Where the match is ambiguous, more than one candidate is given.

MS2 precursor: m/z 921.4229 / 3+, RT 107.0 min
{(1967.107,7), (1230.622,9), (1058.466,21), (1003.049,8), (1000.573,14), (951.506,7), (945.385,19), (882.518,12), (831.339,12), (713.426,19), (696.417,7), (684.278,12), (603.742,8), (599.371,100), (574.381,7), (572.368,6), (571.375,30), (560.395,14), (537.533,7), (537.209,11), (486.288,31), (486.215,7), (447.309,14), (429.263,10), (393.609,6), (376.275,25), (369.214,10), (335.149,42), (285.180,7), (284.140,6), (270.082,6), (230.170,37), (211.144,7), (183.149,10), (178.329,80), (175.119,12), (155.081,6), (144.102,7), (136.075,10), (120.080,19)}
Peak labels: y(1) (175.119), y(2) (335.149), y(4) (537.209), y(5) (684.278), y(6) (831.339), y(7) (945.385), y(8) (1058.466), b(2) (429.263), b(3) (486.288), b(4) (599.371), b(5) (696.417), b(6) (882.518), b(9) (1230.622), a(4) (571.375), internal LP-CO (183.149), internal LP (211.144), internal PW (284.140), imm F (120.080), cleaved tag (230.170)
Putative peptide: [+229.1629]-AQGLPWSC[+57.0215]TMEDVLNFFSDC[+57.0215]R
Conf.: high
Molecular formula: C117[13C]4H181N30[15N]O37S3; Precursor mass error: -1.2 ppm; Matched intensity: 60%; Backbone bonds with an ion: 13 of 20; Organism: Homo sapiens; Neutral mass: 2761.247 Da

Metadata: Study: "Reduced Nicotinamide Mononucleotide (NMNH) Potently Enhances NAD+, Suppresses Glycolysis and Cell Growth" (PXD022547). Source organism: Homo sapiens. Conditions of this sample: material: cultured cells. Digestion was done with trypsin. The peptide ions were fragmented by HCD; the mass spectrometer was Orbitrap Fusion Lumos.